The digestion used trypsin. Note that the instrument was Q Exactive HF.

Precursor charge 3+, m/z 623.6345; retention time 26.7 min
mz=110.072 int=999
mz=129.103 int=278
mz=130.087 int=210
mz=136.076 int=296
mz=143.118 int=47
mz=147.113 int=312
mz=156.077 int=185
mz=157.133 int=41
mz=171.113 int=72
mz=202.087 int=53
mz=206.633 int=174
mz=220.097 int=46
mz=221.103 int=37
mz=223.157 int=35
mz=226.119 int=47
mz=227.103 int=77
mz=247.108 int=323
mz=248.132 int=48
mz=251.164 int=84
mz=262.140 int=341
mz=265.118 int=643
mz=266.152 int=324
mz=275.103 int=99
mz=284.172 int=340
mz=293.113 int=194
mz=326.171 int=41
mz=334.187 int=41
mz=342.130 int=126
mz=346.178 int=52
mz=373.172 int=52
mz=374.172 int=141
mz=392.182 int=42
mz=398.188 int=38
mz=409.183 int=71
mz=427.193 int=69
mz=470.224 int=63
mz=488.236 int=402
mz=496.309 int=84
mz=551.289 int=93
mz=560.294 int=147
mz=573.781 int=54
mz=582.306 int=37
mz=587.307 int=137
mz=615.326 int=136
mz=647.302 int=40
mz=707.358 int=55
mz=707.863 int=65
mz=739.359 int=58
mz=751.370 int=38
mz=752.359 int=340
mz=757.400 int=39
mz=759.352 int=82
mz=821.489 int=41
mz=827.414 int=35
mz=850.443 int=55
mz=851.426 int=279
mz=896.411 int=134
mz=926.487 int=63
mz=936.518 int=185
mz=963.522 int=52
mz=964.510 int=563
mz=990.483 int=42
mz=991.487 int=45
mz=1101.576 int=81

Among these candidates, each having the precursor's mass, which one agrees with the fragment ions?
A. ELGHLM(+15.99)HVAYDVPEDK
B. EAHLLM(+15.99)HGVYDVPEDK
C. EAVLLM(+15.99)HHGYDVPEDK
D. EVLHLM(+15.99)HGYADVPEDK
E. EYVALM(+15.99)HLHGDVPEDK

EYVALM(+15.99)HLHGDVPEDK, labeled E. Matches (b and y ions) = 4 for A, 5 for B, 4 for C, 4 for D and 11 for E.

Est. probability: 99%
Marked peaks:
- Imm-H, 110.072
- y1-H2O, 129.103
- y1-NH3, 130.087
- Imm-Y, 136.076
- internal-VA-CO, 143.118
- y1, 147.113
- internal-VA, 171.113
- internal-PE, 227.103
- y2, 262.140
- a2, 265.118
- b2-H2O, 275.103
- b2, 293.113
- internal-VPE, 326.171
- internal-PED, 342.130
- y3-H2O, 373.172
- b3-H2O, 374.172
- b3, 392.182
- internal-LM(+15.99)H, 398.188
- internal-HGDV, 409.183
- y4-H2O, 470.224
- y4, 488.236
- y10++, 573.781
- y5, 587.307
- y11++, 647.302
- y13-CH4SO++, 707.358
- y13-CH4SO++ M+1, 707.863
- y13++, 739.359
- y7, 759.352
- y8, 896.411
- y9-H2O, 991.487